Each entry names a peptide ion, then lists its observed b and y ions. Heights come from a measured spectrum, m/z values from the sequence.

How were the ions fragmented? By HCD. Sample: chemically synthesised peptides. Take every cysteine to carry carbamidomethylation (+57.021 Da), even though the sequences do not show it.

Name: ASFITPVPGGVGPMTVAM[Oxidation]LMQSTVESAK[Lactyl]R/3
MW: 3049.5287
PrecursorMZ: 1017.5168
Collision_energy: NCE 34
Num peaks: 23
175.119 500 y1
306.145 270 b3
375.235 156 y2
419.229 191 b4
446.272 187 y3
475.251 47 y8 2+
520.277 400 b5
533.304 559 y4
617.329 55 b6
662.347 555 y5
716.398 205 b7
761.415 216 y6
862.463 388 y7
927.493 66 b10
949.495 999 y8
1077.553 887 y9
1083.583 258 b12
1168.076 312 y22 2+
1208.594 792 y10
1321.678 311 y11
1468.713 108 y12
1539.750 162 y13
1638.819 68 y14

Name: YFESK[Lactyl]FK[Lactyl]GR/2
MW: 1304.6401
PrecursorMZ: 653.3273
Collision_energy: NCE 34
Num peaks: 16
175.119 113 y1
232.140 197 y2
290.166 5 y4 2+
311.139 230 b2
390.224 31 y5 2+
432.257 183 y3
433.740 8 y6 2+
440.182 40 b3
527.214 7 b4
571.796 7 y8 2+
579.325 423 y4
727.330 6 b5
779.441 211 y5
866.473 780 y6
995.516 999 y7
1142.584 233 y8

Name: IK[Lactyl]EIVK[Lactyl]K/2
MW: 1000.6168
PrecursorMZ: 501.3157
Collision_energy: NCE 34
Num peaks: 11
147.113 184 y1
314.207 403 b2
347.229 890 y2
443.250 520 b3
444.774 219 y6 2+
446.297 514 y3
556.334 87 b4
559.381 349 y4
655.403 38 b5
688.424 999 y5
888.540 807 y6

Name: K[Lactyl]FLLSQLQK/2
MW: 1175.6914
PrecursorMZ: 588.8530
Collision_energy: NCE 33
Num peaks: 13
147.113 194 y1
275.171 160 y2
348.192 680 b2
388.255 228 y3
395.229 17 b6 2+
461.276 581 b3
516.314 106 y4
574.360 40 b4
603.346 598 y5
716.430 598 y6
789.451 59 b6
829.514 999 y7
976.583 377 y8

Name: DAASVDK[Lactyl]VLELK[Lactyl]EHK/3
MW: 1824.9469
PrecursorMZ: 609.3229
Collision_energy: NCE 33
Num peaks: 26
147.113 91 y1
187.071 999 b2
258.108 203 b3
284.172 227 y2
345.140 42 b4
413.214 127 y3
428.232 10 y6 2+
444.209 9 b5
484.774 32 y7 2+
486.256 18 b9 2+
534.308 29 y8 2+
607.319 10 b11 2+
613.330 255 y4
634.366 125 y9 2+
691.880 265 y10 2+
726.414 311 y5
741.414 108 y11 2+
759.352 9 b7
784.930 164 y12 2+
820.449 131 y13 2+
840.428 28 b14 2+
855.457 467 y6
968.541 964 y7
1067.609 468 y8
1267.726 91 y9
1382.753 165 y10

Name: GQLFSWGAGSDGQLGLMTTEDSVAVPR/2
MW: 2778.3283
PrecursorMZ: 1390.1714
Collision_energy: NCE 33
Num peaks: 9
175.119 999 y1
186.087 761 b2
272.172 391 y2
299.171 153 b3
628.378 201 y6
991.463 429 b10
1375.689 363 y13
1788.880 406 y17
1932.933 203 y19

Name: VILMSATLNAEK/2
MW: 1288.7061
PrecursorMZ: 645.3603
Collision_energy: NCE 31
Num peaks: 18
147.113 287 y1
213.160 999 b2
276.155 67 y2
326.244 196 b3
347.193 81 y3
417.222 18 y8 2+
461.235 171 y4
482.742 6 y9 2+
544.316 22 b5
574.320 135 y5
675.367 173 y6
746.404 186 y7
829.485 24 b8
833.436 527 y8
964.477 558 y9
1014.565 12 b10
1077.561 570 y10
1190.645 37 y11

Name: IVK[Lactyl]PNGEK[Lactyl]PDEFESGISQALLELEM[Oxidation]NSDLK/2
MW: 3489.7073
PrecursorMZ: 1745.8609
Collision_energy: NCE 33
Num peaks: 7
413.276 999 b3
723.334 588 y6
810.436 263 b7
852.377 504 y7
965.461 669 y8
1207.588 341 y10
1320.672 272 y11

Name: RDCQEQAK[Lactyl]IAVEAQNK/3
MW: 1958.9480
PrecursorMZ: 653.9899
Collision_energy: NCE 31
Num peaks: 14
147.113 45 y1
216.587 11 b3 2+
261.156 399 y2
272.135 78 b2
295.151 11 y5 2+
389.214 67 y3
444.685 146 b7 2+
460.251 375 y4
589.294 537 y5
688.362 625 y6
759.400 999 y7
844.917 90 y14 2+
872.484 423 y8
1072.600 22 y9

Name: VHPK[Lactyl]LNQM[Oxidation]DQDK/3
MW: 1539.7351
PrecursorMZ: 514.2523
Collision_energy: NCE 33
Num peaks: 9
147.113 81 y1
237.135 999 b2
262.140 153 y2
267.655 125 b4 2+
381.219 127 b6 2+
505.225 219 y4
534.303 339 b4
647.388 114 b5
652.261 124 y5

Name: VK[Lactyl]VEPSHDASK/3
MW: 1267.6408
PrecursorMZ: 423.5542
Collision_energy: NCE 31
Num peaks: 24
147.113 264 y1
234.145 121 y2
279.138 160 y5 2+
300.192 867 b2
305.182 144 y3
322.654 28 y6 2+
356.697 19 b6 2+
371.180 936 y7 2+
399.260 195 b3
420.209 235 y4
435.701 34 y8 2+
482.740 71 b8 2+
485.235 92 y9 2+
518.259 18 b9 2+
528.303 138 b4
557.268 169 y5
561.775 3 b10 2+
585.293 286 y10 2+
625.356 2 b5
644.300 168 y6
712.388 17 b6
741.353 999 y7
870.395 231 y8
969.464 50 y9

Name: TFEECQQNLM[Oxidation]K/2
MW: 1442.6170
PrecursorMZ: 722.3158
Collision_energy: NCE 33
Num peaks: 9
147.113 376 y1
249.123 999 b2
294.148 413 y2
378.166 290 b3
407.232 181 y3
507.209 57 b4
521.275 338 y4
649.334 246 y5
777.392 195 y6